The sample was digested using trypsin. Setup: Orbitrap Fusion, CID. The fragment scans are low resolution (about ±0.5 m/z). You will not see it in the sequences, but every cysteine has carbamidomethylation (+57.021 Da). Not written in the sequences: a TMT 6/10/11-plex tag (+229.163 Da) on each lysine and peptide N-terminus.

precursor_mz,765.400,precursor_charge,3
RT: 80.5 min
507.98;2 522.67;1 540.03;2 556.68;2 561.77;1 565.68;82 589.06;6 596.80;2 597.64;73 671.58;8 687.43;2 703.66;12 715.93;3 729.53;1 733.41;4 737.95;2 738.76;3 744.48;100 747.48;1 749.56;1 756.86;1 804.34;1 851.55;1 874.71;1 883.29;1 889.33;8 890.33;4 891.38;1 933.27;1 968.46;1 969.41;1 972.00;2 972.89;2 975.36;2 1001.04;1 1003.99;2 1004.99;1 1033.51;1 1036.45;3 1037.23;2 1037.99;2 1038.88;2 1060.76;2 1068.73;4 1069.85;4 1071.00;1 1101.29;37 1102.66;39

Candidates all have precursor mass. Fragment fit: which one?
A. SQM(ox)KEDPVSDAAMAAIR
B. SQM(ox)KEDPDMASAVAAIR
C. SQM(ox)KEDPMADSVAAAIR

B, namely SQM(ox)KEDPDMASAVAAIR. In terms of matched b and y ions, the counts are 12 for A, 14 for B and 11 for C.

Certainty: very strong, 99%
Peak annotations: b6^2 597.64 | y11 1101.29 | b8^2 703.66 | y9 889.33 | y9+i 890.33 | b5^2 540.03 | b15^2 1003.99